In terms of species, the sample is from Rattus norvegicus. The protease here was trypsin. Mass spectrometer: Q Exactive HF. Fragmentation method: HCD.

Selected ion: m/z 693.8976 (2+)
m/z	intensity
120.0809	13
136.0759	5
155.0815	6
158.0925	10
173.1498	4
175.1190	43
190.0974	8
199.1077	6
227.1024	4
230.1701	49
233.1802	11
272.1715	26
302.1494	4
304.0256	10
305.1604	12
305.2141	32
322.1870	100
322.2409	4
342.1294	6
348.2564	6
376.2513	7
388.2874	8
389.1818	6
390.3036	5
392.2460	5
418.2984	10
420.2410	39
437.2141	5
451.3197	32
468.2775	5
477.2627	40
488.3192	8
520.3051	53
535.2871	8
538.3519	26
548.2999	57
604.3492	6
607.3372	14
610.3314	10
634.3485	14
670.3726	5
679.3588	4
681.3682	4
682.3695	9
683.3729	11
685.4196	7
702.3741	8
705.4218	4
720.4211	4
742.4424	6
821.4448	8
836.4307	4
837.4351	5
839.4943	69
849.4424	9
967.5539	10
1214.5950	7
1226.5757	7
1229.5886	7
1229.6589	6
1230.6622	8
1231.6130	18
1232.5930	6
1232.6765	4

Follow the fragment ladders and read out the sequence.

Precursor m/z 693.8976, charge 2+, neutral mass 1385.781 Da.

Start at 19.018 (water plus a proton) and follow the y series from the C-terminus:
y1 451.3197: +432.3019 = K(+304.21)
y2 538.3519: +87.0322 = S
y3 685.4196: +147.0677 = F
y4 742.4424: +57.0228 = G
y5 839.4943: +97.0519 = P
y 967.5539: +128.0596 = perhaps Q, or A + G (order unknown)
Delta (MH+ - last y): 419.23 = D with the terminal +304.21

b series | from N-terminus | start H+ (1.007):
b1 420.2410: +419.2337 = D with the terminal +304.21
b2 477.2627: +57.0217 = G
b3 548.2999: +71.0372 = A
b5 702.3741: +154.0742 = perhaps G + P (order unknown)
b6 849.4424: +147.0683 = F
Last b -> MH+ - H2O (whole peptide): 519.33 = perhaps K(+304.21) + S (order unknown)

The matching peptide is [+304.2071]-DGAPGFSK[+304.2071]; 1385.780 Da is its calculated mass.

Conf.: very strong
Peaks accounted for: 451.3197 = y1 +K[+304.2071], 538.3519 = y2 +S, 685.4196 = y3 +F, 742.4424 = y4 +G, 839.4943 = y5 +P, 967.5539 = y7 +GA, 420.2410 = b1 +[+304.2071]-D, 477.2627 = b2 +G, 548.2999 = b3 +A, 702.3741 = b5 +PG, 849.4424 = b6 +F, 392.2460 = a1, 520.3051 = a3, 821.4448 = a6, 302.1494 = internal PGF, 389.1818 = internal PGFS, 120.0809 = imm F, 305.2141 = intact tag